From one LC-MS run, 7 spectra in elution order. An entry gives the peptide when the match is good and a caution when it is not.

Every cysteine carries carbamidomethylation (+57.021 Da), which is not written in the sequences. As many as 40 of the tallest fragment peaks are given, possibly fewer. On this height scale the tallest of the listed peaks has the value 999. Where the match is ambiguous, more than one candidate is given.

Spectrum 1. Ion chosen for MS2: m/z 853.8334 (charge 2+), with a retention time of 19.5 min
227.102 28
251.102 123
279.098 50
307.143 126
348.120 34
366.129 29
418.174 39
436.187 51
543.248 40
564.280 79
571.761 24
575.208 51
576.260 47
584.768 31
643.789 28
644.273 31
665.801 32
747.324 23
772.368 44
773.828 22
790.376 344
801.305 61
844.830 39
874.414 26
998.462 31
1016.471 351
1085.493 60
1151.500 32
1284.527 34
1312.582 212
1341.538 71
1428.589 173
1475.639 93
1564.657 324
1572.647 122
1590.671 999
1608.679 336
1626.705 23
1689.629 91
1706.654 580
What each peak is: 251.102 a2; 279.098 b2; 307.143 y2; 348.120 b3-H2O; 366.129 b3; 418.174 y3-H2O; 436.187 y3; 543.248 y9-H3PO4^2; 564.280 y4; 644.273 PEKEC internal; 665.801 y12-H3PO4^2; 772.368 y6-H2O; 790.376 y6; 844.830 precursor-H2O^2; 998.462 y8-H2O; 1016.471 y8; 1085.493 y9-H3PO4; 1284.527 y10; 1341.538 y11; 1706.654 precursor
Potential peptides: {"DYSGTS(ph)PEPEKECK": "99%"}
Explained intensity: 44%; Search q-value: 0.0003

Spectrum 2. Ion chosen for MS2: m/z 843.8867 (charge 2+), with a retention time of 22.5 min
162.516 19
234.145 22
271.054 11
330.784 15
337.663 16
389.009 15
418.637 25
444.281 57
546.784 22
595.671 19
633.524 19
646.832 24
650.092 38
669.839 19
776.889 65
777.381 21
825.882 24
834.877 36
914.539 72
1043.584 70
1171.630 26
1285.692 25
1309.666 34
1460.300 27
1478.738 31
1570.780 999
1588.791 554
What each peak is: 234.145 y2; 444.281 y4; 834.877 precursor-H2O^2; 914.539 y8; 1043.584 y9; 1171.630 y10
Potential peptides: {"S(ph)SSSSQESLNRPLSK": "35%", "SS(ph)SSSQESLNRPLSK": "15%", "SSS(ph)SSQESLNRPLSK": "15%", "SSSS(ph)SQESLNRPLSK": "10%"}
Localization is not certain.

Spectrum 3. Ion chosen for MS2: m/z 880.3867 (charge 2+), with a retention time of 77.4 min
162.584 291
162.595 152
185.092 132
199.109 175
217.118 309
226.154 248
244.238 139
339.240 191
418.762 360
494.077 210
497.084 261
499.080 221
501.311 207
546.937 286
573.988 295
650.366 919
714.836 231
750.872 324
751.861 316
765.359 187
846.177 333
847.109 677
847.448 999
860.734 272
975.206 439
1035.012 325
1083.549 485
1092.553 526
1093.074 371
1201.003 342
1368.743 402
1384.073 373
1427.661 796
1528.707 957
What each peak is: 199.109 y2-H2O; 217.118 y2; 226.154 b2; 339.240 b3
Potential peptides: {"KPIYLTEDES(ph)EGTTP": "30%", "KPIYLT(ph)EDESEGTTP": "15%", "KPIYLTEDESEGT(ph)TP": "10%"}
Localization is not certain.

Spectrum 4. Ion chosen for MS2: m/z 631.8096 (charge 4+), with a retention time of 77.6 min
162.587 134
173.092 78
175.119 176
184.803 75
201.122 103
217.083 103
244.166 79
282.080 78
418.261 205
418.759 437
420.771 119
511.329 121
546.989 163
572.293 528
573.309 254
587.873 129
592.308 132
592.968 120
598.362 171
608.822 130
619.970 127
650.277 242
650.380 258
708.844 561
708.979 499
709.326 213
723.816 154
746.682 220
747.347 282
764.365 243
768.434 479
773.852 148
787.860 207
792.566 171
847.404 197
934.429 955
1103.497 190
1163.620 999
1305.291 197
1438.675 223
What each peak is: 175.119 y1; 511.329 b4; 572.293 y4; 598.362 b5; 708.844 y13^2; 764.365 y14-H2O^2; 768.434 b7-H3PO4; 847.404 y7; 934.429 y8
Potential peptides: {"RLQLSTS(ph)LEGPSQISSTSPYHR": "55%", "RLQLST(ph)SLEGPSQISSTSPYHR": "30%"}
Localization is not certain.

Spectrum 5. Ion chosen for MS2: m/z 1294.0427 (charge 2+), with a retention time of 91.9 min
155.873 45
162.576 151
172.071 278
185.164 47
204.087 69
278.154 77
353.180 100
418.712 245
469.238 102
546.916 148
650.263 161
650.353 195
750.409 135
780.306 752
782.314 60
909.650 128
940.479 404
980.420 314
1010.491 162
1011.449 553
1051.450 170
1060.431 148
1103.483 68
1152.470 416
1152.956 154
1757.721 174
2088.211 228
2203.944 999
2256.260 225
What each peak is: 172.071 b2; 278.154 y2; 353.180 PSPA internal; 469.238 b5; 750.409 b8; 780.306 y6; 980.420 y8; 1051.450 y9
Potential peptides: {"GNLPSPALESSDS(ph)SNATVEDEEMK": "30%", "GNLPSPALES(ph)SDSSNATVEDEEMK": "25%", "GNLPSPALESS(ph)DSSNATVEDEEMK": "20%", "GNLPSPALESSDSS(ph)NATVEDEEMK": "15%"}
Localization is not certain.

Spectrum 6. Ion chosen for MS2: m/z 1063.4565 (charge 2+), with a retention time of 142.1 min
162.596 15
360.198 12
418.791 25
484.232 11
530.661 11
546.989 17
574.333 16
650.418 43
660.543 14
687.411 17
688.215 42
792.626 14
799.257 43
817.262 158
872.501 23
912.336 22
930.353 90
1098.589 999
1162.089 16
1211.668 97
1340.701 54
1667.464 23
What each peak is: 360.198 y3; 574.333 y5; 687.411 y6; 688.215 b6-H3PO4; 817.262 b7-H3PO4; 872.501 y8; 930.353 b8-H3PO4; 1098.589 y10; 1211.668 y11; 1340.701 y12
Potential peptides: {"DSS(ph)DDWEIPEGQITLGQR": "45%", "DS(ph)SDDWEIPEGQITLGQR": "40%"}
Localization is not certain.

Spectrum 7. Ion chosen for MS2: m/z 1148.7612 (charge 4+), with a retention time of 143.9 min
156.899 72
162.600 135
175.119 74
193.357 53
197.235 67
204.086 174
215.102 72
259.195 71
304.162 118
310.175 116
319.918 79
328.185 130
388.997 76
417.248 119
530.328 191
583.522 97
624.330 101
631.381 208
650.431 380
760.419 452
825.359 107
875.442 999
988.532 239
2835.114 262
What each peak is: 175.119 y1; 215.102 b2; 304.162 y2; 310.175 b3-H2O; 328.185 b3; 417.248 y3; 530.328 y4; 631.381 y5; 760.419 y6; 875.442 y7; 988.532 y8
Potential peptides: {"(ac)-ATIQELS(ph)PDSGRVETRPPEDEIEGDEEEDEELDETLLER": "75%", "(ac)-ATIQELSPDS(ph)GRVETRPPEDEIEGDEEEDEELDETLLER": "10%"}
Localization is not certain.

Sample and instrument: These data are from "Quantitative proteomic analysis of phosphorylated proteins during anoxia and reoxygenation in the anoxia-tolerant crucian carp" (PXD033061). The material is from Carassius carassius. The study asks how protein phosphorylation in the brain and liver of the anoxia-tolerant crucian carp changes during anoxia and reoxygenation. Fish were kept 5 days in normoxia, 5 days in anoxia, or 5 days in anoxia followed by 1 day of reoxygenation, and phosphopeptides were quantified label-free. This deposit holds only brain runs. Conditions of this sample: material: brain; extract: phosphopeptides (TiO2 enrichment). Digestion protease: trypsin. The instrument used was Q Exactive.